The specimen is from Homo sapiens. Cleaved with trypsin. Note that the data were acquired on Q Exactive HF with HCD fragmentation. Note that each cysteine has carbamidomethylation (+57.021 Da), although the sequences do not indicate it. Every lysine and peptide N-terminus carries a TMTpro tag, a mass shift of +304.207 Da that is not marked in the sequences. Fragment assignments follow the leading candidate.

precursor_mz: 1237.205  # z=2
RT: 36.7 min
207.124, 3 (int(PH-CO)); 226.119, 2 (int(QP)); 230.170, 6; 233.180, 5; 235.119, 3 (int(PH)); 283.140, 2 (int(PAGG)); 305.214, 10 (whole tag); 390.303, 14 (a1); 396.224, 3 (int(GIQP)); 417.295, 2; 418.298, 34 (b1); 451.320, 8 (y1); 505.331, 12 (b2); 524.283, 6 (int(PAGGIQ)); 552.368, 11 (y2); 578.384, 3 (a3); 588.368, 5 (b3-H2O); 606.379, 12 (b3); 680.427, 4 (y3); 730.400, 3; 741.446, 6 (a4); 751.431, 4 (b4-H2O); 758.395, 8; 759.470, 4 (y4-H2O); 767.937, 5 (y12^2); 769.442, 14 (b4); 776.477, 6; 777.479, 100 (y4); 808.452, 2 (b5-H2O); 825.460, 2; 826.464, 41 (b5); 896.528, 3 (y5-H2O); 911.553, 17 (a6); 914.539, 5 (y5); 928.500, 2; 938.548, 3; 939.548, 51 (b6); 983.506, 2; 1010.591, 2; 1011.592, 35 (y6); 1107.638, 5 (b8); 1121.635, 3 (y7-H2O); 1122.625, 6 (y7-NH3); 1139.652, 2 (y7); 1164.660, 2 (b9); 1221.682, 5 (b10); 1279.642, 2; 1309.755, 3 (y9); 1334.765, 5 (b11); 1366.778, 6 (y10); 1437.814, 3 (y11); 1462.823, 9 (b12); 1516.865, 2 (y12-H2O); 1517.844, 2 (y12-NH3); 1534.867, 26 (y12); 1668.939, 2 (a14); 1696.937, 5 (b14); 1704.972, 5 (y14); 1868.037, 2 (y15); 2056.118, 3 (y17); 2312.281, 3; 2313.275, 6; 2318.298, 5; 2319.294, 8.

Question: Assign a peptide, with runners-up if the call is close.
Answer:
- ISTYGLPAGGIQPHPQTK 99%

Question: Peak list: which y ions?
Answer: y1, y2, y3, y4, y5, y6, y7, y9, y10, y11, y12, y14, y15 and y17.

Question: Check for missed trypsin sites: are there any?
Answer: There are none.